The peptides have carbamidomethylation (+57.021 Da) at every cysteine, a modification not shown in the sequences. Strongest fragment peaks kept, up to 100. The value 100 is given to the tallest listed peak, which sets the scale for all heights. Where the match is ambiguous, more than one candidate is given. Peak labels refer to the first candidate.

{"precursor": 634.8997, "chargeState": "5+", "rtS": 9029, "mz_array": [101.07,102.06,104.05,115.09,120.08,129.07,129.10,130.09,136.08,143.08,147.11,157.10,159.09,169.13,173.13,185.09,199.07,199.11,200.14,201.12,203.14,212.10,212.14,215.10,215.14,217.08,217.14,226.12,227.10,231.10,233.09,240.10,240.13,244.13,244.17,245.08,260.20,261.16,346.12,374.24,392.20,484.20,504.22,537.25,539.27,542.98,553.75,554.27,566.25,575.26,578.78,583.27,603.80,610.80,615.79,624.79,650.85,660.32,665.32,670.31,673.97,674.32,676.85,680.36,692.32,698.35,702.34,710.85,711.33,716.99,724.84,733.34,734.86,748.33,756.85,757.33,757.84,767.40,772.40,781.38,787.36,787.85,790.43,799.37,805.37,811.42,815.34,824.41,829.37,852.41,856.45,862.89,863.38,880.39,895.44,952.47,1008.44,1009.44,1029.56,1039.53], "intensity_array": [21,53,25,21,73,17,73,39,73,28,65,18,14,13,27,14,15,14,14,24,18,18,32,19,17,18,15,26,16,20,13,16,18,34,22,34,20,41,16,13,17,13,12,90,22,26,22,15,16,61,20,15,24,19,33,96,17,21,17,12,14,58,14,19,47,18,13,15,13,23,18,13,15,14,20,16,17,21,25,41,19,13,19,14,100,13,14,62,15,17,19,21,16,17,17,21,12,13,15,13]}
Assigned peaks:
y1: 147.11
y2: 261.16
y3: 392.20
y4: 539.27
y5: 670.31
y11++: 692.32
y12++: 756.85
y13++: 805.37
y13+++: 537.25
y14++: 862.89
b2: 143.08
b3: 244.13
b12++: 575.26
b13++: 624.79
b14++: 674.32
b16++: 781.38
y1-H2O: 129.10
y1-NH3: 130.09
y12-NH3++: 748.33
b3-H2O: 226.12
b12-H2O++: 566.25
b13-H2O++: 615.79
b14-H2O++: 665.32
a2: 115.09
internal AG-CO: 101.07
internal AG: 129.07
internal PE-CO: 199.11
internal VD: 215.10
internal ED-CO: 217.08
internal PE: 227.10
internal TM: 233.09
internal ED: 245.08
imm E: 102.06
imm M: 104.05
imm F: 120.08
Peptide: AATMTAAGHHAEVVVDPEDERAIEMFMNK [high]
Chemical formula: C134H212N38O45S3
Calculated monoisotopic mass: 3169.4631 Da
Bonds covered: 14 of 28
Protein: Bystin (BYSL, Q13895)
Taxon: Homo sapiens

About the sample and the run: Material from Homo sapiens was analysed. Sample details: material: colorectal tissue, microdissected cells (FFPE); clinical group: adenoma. Proteolysis: trypsin. Fragmentation method: HCD.